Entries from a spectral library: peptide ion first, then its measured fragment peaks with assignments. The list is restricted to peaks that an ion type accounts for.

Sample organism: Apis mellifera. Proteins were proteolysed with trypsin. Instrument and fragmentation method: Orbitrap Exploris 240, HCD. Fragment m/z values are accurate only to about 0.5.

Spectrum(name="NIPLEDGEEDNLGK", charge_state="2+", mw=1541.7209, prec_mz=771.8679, mass=[129.2, 147.2, 200.2, 204.2, 211.2, 228.2, 300.3, 413.2, 431.2, 658.4, 675.3, 861.5, 976.6, 1105.5, 1218.7, 1315.7, 1316.8], intensity=[19, 21, 100, 21, 35, 19, 16, 21, 16, 15, 13, 15, 17, 24, 13, 19, 12], ion=["y1-18", "y1", "a2", "y2", "b2-17", "b2", "y3-17", "y4-18", "y4 or y8^2", "y6-17 or y12^2", "y6", "y8", "y9", "y10", "y11", "y12", "y12 iso1"])
Chance of being right: 0.99

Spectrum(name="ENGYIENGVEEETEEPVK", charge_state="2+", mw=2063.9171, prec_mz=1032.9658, mass=[147.1, 226.1, 244.2, 246.1, 283.2, 301.2, 343.3, 436.2, 446.2, 454.3, 464.2, 472.3, 601.4, 702.4, 831.5, 960.5, 1089.6, 1245.7, 1246.7, 1359.8, 1360.8, 1470.8, 1488.8, 1489.9, 1602.0, 1602.9], intensity=[28, 43, 19, 13, 52, 67, 100, 31, 37, 35, 19, 30, 15, 28, 15, 17, 38, 32, 16, 36, 19, 13, 42, 26, 15, 15], ion=["y1", "b2-18", "b2", "y2", "b3-18", "b3", "y3", "a4", "b4-18", "y4-18", "b4", "y4", "y5", "y6", "y7", "y8", "y9", "y11", "y11 iso1", "y12", "y12 iso1", "y13-18", "y13", "y13 iso1", "y14", "y14 iso1"])
Chance of being right: 0.99

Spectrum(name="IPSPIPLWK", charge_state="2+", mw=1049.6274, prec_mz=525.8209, mass=[129.2, 130.2, 147.2, 159.2, 183.2, 211.2, 280.2, 298.2, 333.3, 377.2, 395.2, 508.4, 543.4, 544.4, 753.6, 754.5, 840.6, 841.6, 937.6], intensity=[10, 11, 16, 22, 50, 35, 8, 17, 29, 11, 18, 11, 100, 30, 42, 20, 25, 13, 10], ion=["y1-18", "y1-17", "y1", "imm(W)", "a2", "b2", "b3-18", "b3", "y2", "b4-18 or y6^2", "b4", "b5", "y4", "y4 iso1", "y6", "y6 iso1", "y7", "y7 iso1", "y8"])
Chance of being right: 0.99